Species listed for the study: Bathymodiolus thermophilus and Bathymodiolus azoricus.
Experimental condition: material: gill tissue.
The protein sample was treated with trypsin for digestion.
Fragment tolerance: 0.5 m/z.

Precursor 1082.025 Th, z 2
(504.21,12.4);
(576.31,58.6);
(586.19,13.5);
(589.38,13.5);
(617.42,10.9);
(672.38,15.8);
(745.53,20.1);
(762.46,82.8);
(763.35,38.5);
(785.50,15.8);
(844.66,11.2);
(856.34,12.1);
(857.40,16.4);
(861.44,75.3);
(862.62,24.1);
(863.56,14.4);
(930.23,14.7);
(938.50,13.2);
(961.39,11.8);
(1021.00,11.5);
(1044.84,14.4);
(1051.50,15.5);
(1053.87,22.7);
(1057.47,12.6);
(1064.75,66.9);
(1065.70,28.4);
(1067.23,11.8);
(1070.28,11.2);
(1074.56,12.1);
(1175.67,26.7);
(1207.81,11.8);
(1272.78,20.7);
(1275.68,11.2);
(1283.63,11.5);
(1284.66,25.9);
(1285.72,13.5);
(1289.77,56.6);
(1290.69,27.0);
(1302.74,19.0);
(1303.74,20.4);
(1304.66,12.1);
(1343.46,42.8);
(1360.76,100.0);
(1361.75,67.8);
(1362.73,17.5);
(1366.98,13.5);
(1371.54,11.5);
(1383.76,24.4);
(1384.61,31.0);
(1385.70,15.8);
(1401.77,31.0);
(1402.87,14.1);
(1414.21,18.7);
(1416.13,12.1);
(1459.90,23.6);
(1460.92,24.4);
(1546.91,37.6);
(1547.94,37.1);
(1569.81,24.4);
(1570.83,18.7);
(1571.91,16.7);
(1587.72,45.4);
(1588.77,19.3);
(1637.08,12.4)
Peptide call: TWTDISVANTNVVWSNNNK
Confidence: 0.99
Not ruled out: none in contention
Mods: none
Calculated monoisotopic mass: 2162.0392 Da
Share of listed intensity explained: 61%
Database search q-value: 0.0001
Peak assignments: 504.21 b4, 576.31 y5, 589.38 a5, 617.42 b5, 762.46 y6, 763.35 y6 13C, 785.50 b7-H2O, 861.44 y7, 862.62 y7 13C, 938.50 y17 2+, 1074.56 y9, 1175.67 y10, 1272.78 y11-NH3, 1284.66 b12-H2O, 1289.77 y11, 1290.69 y11 13C, 1302.74 b12, 1360.76 y12, 1361.75 y12 13C, 1383.76 b13-H2O, 1401.77 b13, 1402.87 b13 13C, 1459.90 y13, 1460.92 y13 13C, 1546.91 y14, 1547.94 y14 13C, 1569.81 b14-H2O, 1587.72 b14, 1588.77 b14 13C